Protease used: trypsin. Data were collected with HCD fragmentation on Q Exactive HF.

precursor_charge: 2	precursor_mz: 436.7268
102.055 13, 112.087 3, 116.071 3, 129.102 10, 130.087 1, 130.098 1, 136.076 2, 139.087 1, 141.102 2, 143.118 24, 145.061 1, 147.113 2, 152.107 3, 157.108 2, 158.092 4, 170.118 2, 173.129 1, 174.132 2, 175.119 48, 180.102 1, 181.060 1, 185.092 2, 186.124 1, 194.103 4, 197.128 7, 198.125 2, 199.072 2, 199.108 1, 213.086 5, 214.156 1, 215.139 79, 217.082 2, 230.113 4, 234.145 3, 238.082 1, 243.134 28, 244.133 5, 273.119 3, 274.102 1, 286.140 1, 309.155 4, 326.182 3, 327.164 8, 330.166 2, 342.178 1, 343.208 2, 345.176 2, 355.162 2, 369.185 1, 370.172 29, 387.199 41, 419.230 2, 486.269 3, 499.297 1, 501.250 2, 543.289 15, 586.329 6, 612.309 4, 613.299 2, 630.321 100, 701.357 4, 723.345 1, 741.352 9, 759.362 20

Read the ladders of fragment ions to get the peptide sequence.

The precursor at m/z 436.7268, charge 2+, has a neutral mass of 871.439 Da.

y-ion ladder, read starting at the C-terminus, from H2O plus a proton (19.018):
y1 175.119: +156.101 = R
y3 387.199: +212.080 = possibly D + P (order not shown)
y4 486.269: +99.070 = V
y5 543.289: +57.020 = G
y6 630.321: +87.032 = S
y7 759.362: +129.041 = E
From the final y ion to the whole peptide (MH+): 113.08 = L/I

b series, N-terminal end first, starting from the mass of a proton (1.007):
b2 243.134: +242.127 = possibly E + L/I, or K + N (order not shown)
b3 330.166: +87.032 = S

Partial sequence: LESGV[212.080]R. Mass does not tell L from I, so L stands for either.

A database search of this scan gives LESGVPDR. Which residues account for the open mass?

The gap of 212.080 is PD, calculated 212.080.
Total: 871.440 Da calculated, 871.439 Da from the precursor.

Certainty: 0.99
Peak annotations: 175.119: y1, 387.199: y3, 486.269: y4, 543.289: y5, 630.321: y6, 759.362: y7, 243.134: b2, 330.166: b3, 157.108: y1-H2O, 158.092: y1-NH3, 273.119: y2-NH3, 369.185: y3-H2O, 370.172: y3-NH3, 612.309: y6-H2O, 613.299: y6-NH3, 741.352: y7-H2O, 215.139: a2, 145.061: internal SG, 185.092: internal PD-CO, 197.128: internal VP, 199.072: internal ES-H2O, 213.086: internal PD, 217.082: internal ES, 274.102: internal ESG, 102.055: immonium E, 112.087: immonium R-NH3